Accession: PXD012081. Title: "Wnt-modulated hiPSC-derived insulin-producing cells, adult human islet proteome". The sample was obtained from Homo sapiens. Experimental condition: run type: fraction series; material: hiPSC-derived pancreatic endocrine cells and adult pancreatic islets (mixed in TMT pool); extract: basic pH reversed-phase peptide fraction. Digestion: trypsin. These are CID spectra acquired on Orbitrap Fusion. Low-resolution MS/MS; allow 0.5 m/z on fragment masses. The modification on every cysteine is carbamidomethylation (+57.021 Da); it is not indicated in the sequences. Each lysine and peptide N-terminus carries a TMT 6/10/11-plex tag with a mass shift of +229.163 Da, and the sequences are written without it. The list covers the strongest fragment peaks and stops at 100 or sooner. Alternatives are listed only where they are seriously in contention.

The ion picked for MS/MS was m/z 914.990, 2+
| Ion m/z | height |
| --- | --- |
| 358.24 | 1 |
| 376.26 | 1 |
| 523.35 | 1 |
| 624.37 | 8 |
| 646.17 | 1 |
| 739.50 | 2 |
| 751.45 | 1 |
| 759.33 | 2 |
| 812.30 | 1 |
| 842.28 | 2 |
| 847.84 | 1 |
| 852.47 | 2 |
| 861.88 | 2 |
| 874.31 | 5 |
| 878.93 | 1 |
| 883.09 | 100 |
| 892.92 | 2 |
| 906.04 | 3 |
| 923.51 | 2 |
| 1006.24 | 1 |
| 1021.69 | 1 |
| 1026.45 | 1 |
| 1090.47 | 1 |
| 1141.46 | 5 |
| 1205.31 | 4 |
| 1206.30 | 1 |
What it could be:
1. QQCLM[Oxidation]ALDTFK | 90%
Modifications: oxidation on M5
Elemental formula: C74[13C]8H135N17[15N]2O23S2
Calculated mass: 1827.9629 Da
Matched intensity: 9%
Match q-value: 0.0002
Protein: CCAAT/enhancer-binding protein zeta (CEBPZ, Q03701)
Residues: 280-290
Taxon: Homo sapiens
Stretches of unproven order: Q1-D8
Identified fragments: [(376.26, "y1"), (523.35, "y2"), (624.37, "y3"), (906.04, "prec-H2O++")]